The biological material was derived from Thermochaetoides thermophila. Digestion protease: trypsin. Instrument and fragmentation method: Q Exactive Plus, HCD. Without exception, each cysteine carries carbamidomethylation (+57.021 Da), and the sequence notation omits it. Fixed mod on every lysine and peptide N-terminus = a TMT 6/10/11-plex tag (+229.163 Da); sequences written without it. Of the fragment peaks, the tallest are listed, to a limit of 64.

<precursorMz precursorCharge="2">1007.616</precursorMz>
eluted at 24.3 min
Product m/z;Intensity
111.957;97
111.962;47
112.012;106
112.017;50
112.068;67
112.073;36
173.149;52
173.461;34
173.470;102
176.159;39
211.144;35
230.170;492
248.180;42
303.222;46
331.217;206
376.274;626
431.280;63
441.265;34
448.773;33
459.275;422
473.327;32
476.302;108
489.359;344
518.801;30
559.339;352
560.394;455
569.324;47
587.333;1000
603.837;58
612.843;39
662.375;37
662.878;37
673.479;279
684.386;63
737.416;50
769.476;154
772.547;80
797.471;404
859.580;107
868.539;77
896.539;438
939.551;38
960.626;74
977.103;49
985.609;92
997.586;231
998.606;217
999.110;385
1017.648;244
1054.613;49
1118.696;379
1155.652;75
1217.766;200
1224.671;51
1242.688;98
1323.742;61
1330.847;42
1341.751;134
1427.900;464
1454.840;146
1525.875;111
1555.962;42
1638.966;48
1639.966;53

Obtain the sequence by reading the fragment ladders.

The 2+ precursor ion, m/z 1007.616, has neutral mass 2013.217 Da.

y ladder, read from the C-terminal end, beginning with water plus a proton (19.018):
y1 376.274: +357.256 = K(+229.16)
y2 489.359: +113.085 = L/I
y3 560.394: +71.035 = A
y4 673.479: +113.085 = L/I
y5 772.547: +99.068 = V
y6 859.580: +87.033 = S
y7 960.626: +101.046 = T
y8 1017.648: +57.022 = G
y9 1118.696: +101.048 = T
y10 1217.766: +99.070 = V
y11 1330.847: +113.081 = L/I
y12 1427.900: +97.053 = P
y13 1555.962: +128.062 = Q
Difference between MH+ and the last y ion: 458.26 = a mass that would fit Q + T, after taking off the terminal +229.16

b fragments, read from the N-terminus, starting with one proton (1.007):
b1 331.217: +330.210 = T with the terminal +229.16
b2 459.275: +128.058 = Q
b3 587.333: +128.058 = Q
b4 684.386: +97.053 = P
b5 797.471: +113.085 = L/I
b6 896.539: +99.068 = V
b7 997.586: +101.047 = T
b8 1054.613: +57.027 = G
b9 1155.652: +101.039 = T
b10 1242.688: +87.036 = S
b11 1341.751: +99.063 = V
b12 1454.840: +113.089 = L/I
b13 1525.875: +71.035 = A
b14 1638.966: +113.091 = L/I
Whole peptide (MH+, less water) minus the last b ion: 357.25 = K(+229.16)

The match is the peptide TQQPIVTGTSVIAIK. Its calculated mass is 2013.224 Da. These steps cannot tell L from I.

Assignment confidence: 99%
What each peak is:
211.144 int(PI)
230.170 cleaved tag
303.222 a1
331.217 b1
376.274 y1
431.280 a2
441.265 b2-H2O
459.275 b2
489.359 y2
559.339 a3
560.394 y3
569.324 b3-H2O
587.333 b3
673.479 y4
684.386 b4
769.476 y13-H2O++
772.547 y5
797.471 b5
859.580 y6
868.539 a6
896.539 b6
960.626 y7
997.586 b7
998.606 precursor-H2O++
999.110 precursor-NH3++
1017.648 y8
1054.613 b8
1118.696 y9
1155.652 b9
1217.766 y10
1224.671 b10-H2O
1242.688 b10
1323.742 b11-H2O
1330.847 y11
1341.751 b11
1427.900 y12
1454.840 b12
1525.875 b13
1555.962 y13
1638.966 b14
1639.966 b14 isotope